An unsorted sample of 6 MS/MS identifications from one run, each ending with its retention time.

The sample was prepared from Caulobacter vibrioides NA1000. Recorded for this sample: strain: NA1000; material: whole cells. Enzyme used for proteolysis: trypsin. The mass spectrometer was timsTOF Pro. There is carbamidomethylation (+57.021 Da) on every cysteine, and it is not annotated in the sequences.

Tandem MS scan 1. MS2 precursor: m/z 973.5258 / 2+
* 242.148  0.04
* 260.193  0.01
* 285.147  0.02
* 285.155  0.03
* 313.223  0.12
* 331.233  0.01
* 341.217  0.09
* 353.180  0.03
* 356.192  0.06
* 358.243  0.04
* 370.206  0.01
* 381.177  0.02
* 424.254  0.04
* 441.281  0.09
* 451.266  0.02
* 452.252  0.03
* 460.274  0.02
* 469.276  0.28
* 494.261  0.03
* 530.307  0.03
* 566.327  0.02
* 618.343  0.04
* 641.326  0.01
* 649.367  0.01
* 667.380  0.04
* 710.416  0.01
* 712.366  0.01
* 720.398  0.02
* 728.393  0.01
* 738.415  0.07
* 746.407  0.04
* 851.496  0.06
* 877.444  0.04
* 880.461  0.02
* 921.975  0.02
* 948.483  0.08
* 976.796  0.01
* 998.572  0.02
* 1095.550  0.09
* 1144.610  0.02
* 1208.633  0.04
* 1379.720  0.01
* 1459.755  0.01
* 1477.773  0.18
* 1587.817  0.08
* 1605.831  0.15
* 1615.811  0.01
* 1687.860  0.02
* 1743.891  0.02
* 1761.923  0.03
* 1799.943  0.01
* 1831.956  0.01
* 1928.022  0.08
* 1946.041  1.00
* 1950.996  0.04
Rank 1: LAGVQPTALFAMQSAEAIK
Est. probability: 99%
What each peak is:
242.15 → b3+
260.19 → y2+
285.16 → internal-GVQ
313.22 → y3-H2O+
331.23 → y3+
341.22 → b4+
356.19 → internal-AGVQ
441.28 → a5+
451.27 → b5-H2O+
452.25 → b5-NH3+
460.27 → y4+
469.28 → b5+
566.33 → b6+
618.34 → y6+
649.37 → b7-H2O+
667.38 → b7+
710.42 → a8+
720.40 → b8-H2O+
728.39 → y7-H2O+
738.42 → b8+
746.41 → y7+
851.50 → b9+
877.44 → y8+
948.48 → y9+
998.57 → b10+
1095.55 → y10+
1208.63 → y11+
1459.76 → y14-H2O+
1477.77 → y14+
1587.82 → y15-H2O+
1605.83 → y15+
1615.81 → b16+
1687.86 → y16-NH3+
1743.89 → y17-H2O+
1761.92 → y17+
1799.94 → b18+
1946.04 → p+
RT (min): 43.0

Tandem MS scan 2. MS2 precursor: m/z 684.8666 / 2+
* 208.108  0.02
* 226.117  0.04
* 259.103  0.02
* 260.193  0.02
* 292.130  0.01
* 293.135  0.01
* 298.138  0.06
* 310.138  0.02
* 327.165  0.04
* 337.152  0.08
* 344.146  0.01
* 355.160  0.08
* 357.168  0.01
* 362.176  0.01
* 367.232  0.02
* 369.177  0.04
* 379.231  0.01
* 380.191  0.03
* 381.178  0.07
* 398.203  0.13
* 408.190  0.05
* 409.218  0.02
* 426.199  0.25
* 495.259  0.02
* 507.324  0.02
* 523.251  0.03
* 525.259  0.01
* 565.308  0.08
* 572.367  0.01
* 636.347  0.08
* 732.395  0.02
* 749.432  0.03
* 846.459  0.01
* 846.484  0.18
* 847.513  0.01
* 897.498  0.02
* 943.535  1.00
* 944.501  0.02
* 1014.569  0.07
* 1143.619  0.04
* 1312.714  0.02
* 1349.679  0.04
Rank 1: GPAEAPPLAGVAYR
Est. probability: 99%
What each peak is:
208.11 → b3-H2O+
226.12 → b3+
298.14 → internal-PAE
327.17 → a4+
337.15 → b4-H2O+
355.16 → b4+
369.18 → internal-PAEA
379.23 → internal-APPL
398.20 → a5+
408.19 → b5-H2O+
409.22 → y3+
426.20 → b5+
495.26 → a6+
523.25 → b6+
565.31 → y5+
636.35 → y6+
732.40 → y7-NH3+
749.43 → y7+
846.48 → y8+
943.54 → y9+
1014.57 → y10+
1143.62 → y11+
RT (min): 33.4

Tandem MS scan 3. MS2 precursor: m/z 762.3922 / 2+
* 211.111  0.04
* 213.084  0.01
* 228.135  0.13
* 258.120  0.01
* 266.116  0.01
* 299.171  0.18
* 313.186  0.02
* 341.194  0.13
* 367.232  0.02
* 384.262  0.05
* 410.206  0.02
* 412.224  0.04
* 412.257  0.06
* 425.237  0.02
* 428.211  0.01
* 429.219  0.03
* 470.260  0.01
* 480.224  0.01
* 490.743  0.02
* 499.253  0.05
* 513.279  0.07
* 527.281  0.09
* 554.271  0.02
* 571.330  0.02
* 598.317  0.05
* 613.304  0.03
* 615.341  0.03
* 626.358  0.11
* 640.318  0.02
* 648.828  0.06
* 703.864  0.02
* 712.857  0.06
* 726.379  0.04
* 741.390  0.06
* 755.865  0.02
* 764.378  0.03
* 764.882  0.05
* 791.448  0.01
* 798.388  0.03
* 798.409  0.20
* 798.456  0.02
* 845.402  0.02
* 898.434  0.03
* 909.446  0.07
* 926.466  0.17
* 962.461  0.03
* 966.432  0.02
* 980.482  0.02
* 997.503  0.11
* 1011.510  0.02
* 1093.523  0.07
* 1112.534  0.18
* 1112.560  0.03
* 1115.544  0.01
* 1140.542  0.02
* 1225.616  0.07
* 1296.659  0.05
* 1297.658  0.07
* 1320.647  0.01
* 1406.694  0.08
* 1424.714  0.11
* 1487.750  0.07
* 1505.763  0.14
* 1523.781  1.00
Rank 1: VQALDAQGDLTAHGK
Est. probability: 99%
What each peak is:
211.11 → b2-NH3+
228.14 → b2+
299.17 → b3+
313.19 → internal-QAL
341.19 → y3+
384.26 → a4+
412.22 → y4+
412.26 → b4+
428.21 → internal-QALD
490.74 → y10-NH3++
499.25 → y10++
513.28 → y5+
527.28 → b5+
598.32 → b6+
613.30 → y12++
626.36 → y6+
640.32 → y13-NH3++
648.83 → y13++
703.86 → y14-H2O++
712.86 → y14++
726.38 → b7+
741.39 → y7+
798.41 → y8+
898.43 → b9+
909.45 → y9-NH3+
926.47 → y9+
980.48 → y10-NH3+
997.50 → y10+
1011.51 → b10+
1112.53 → y11+
1112.56 → b11+
1225.62 → y12+
1296.66 → y13+
1297.66 → y13+ M+1
1320.65 → b13+
1406.69 → y14-H2O+
1424.71 → y14+
1523.78 → p+
RT (min): 23.6

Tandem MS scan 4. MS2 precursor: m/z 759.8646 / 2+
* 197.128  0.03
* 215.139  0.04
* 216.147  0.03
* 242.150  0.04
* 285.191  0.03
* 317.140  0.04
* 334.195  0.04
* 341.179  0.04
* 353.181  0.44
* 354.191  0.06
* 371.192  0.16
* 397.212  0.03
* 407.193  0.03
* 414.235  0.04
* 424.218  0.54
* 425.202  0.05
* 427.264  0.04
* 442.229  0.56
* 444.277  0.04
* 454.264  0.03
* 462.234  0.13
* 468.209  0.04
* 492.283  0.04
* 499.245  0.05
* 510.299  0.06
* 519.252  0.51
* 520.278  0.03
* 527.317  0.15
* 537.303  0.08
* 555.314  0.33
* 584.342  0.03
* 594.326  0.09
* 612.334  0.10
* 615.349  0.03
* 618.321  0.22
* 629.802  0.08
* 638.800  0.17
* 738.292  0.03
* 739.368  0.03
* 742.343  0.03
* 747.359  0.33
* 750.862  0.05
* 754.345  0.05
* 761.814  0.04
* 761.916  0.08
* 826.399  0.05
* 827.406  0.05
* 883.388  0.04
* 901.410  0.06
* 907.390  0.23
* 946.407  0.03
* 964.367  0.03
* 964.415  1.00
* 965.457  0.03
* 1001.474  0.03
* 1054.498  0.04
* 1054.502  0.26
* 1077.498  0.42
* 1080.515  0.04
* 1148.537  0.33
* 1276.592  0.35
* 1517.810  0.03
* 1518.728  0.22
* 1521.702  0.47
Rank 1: ELQALGCEVGESAR
Est. probability: 99%
What each peak is:
215.14 → a2+
242.15 → internal-LQ
353.18 → b3-H2O+
371.19 → b3+
414.24 → a4+
424.22 → b4-H2O+
425.20 → b4-NH3+
442.23 → b4+
462.23 → y4+
519.25 → y5+
527.32 → a5+
537.30 → b5-H2O+
555.31 → b5+
584.34 → a6+
594.33 → b6-H2O+
612.33 → b6+
618.32 → y6+
629.80 → y12-H2O++
638.80 → y12++
747.36 → y7+
750.86 → p-H2O++
883.39 → b8-H2O+
901.41 → b8+
907.39 → y8+
946.41 → y9-H2O+
964.42 → y9+
1077.50 → y10+
1148.54 → y11+
1276.59 → y12+
1518.73 → p+
RT (min): 29.6

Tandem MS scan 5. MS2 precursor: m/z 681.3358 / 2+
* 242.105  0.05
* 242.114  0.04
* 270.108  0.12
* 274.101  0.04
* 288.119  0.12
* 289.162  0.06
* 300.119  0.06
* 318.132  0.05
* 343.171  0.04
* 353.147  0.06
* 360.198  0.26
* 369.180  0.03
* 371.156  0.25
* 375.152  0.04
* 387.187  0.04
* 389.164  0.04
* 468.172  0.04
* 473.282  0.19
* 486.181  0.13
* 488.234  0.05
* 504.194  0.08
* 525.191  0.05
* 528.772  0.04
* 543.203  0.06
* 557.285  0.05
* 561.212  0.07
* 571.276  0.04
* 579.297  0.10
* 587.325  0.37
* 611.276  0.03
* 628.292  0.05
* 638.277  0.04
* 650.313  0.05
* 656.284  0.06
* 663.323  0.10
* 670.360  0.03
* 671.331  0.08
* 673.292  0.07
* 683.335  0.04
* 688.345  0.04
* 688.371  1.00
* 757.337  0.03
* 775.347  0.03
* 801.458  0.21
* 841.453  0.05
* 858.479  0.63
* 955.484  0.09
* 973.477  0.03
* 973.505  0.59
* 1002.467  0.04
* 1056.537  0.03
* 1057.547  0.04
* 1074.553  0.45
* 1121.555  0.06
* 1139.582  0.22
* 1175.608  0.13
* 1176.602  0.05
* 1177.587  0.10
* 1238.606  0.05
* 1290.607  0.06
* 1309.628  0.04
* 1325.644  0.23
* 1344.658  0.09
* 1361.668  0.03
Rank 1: DATTDGLTNLANR
Est. probability: 99%
What each peak is:
270.11 → b3-H2O+
274.10 → internal-TDG
288.12 → b3+
289.16 → y2+
300.12 → internal-TTD-H2O
318.13 → internal-TTD
343.17 → y3-NH3+
360.20 → y3+
371.16 → b4-H2O+
375.15 → internal-TTDG
387.19 → internal-TDGL
389.16 → b4+
473.28 → y4+
486.18 → b5-H2O+
504.19 → b5+
528.77 → y10-H2O++
543.20 → b6-H2O+
561.21 → b6+
579.30 → y11-H2O++
587.33 → y5+
656.28 → b7-H2O+
670.36 → y6-H2O+
688.37 → y6+
757.34 → b8-H2O+
775.35 → b8+
801.46 → y7+
841.45 → y8-NH3+
858.48 → y8+
973.51 → y9+
1002.47 → b10+
1056.54 → y10-H2O+
1074.55 → y10+
1175.61 → y11+
1176.60 → y11+ M+1
1361.67 → p+
RT (min): 30.3

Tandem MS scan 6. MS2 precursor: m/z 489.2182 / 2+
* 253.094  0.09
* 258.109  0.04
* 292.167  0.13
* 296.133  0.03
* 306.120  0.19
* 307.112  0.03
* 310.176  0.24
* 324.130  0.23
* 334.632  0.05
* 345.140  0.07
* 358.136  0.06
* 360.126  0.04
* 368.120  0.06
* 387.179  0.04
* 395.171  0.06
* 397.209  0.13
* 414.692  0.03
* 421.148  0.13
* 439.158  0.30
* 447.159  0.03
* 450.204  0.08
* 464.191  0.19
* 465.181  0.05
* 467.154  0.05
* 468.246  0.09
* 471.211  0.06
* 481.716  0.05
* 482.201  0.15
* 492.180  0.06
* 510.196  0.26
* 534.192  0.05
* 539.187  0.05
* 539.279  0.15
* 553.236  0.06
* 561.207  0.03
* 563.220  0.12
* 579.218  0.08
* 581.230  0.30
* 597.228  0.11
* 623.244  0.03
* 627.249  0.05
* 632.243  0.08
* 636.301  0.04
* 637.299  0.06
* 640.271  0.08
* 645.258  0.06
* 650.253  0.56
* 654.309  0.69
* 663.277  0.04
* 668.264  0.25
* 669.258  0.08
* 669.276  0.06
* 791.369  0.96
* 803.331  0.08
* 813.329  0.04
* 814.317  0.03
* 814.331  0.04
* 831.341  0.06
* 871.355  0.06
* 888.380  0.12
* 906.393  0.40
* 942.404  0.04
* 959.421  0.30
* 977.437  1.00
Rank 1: ADHDAASYK
Est. probability: 99%
What each peak is:
253.09 → internal-DH
258.11 → internal-DAA
292.17 → y2-H2O+
296.13 → a3+
306.12 → b3-H2O+
310.18 → y2+
324.13 → b3+
334.63 → b7++
345.14 → internal-DAAS
368.12 → internal-DHD
387.18 → y7-H2O++
395.17 → internal-HDAA
397.21 → y3+
421.15 → b4-H2O+
439.16 → b4+
468.25 → y4+
482.20 → a5+
492.18 → b5-H2O+
510.20 → b5+
539.28 → y5+
553.24 → a6+
563.22 → b6-H2O+
581.23 → b6+
636.30 → y6-H2O+
640.27 → a7+
650.25 → b7-H2O+
654.31 → y6+
668.26 → b7+
791.37 → y7+
888.38 → y8-H2O+
906.39 → y8+
977.44 → p+
RT (min): 10.2